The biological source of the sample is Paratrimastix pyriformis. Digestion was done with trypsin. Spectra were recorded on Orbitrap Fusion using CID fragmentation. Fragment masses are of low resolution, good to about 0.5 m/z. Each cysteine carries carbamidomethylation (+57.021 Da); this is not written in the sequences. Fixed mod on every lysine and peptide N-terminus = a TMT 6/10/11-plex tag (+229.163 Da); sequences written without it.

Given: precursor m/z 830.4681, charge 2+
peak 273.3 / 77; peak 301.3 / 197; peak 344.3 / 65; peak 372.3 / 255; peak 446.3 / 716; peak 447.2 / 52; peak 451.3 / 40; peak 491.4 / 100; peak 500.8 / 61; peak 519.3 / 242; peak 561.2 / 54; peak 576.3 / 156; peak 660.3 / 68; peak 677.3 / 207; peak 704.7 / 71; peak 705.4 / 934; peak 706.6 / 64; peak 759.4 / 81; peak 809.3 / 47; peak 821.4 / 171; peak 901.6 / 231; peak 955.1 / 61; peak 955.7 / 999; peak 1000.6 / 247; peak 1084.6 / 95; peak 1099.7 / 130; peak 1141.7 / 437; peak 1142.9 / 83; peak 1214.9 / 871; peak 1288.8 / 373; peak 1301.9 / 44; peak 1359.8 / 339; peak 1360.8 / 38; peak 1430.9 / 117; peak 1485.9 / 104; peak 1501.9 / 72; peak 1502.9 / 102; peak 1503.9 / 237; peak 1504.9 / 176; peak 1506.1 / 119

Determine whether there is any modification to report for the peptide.
No modifications to list.

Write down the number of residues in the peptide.
Its length is 14 residues.

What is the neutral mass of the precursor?
First m/z − 1.00728, then × 2: 1658.922 Da.

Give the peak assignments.
y4 (446.3); y5 (561.2); y6 (660.3); y7 (759.4); y9 (955.7); y10 (1084.6); y11 (1141.7); y12 (1288.8); y13 (1359.8); b1 (301.3); b2 (372.3); b3 (519.3); b4 (576.3); b5 (705.4); b7 (901.6); b8 (1000.6); b9 (1099.7); b10 (1214.9); b11 (1301.9); b13 (1485.9); a1 (273.3); a2 (344.3); a3 (491.4); a5 (677.3); prec-18(2+) (821.4); y4 iso1 (447.2); b5 iso1 (706.6); y11 iso1 (1142.9); y13 iso1 (1360.8)

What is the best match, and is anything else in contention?
AAFGEPVVVDSLAR
Est. probability: 99%

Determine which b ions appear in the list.
b1, b2, b3, b4, b5, b7, b8, b9, b10, b11 and b13.

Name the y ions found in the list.
y4, y5, y6, y7, y9, y10, y11, y12 and y13.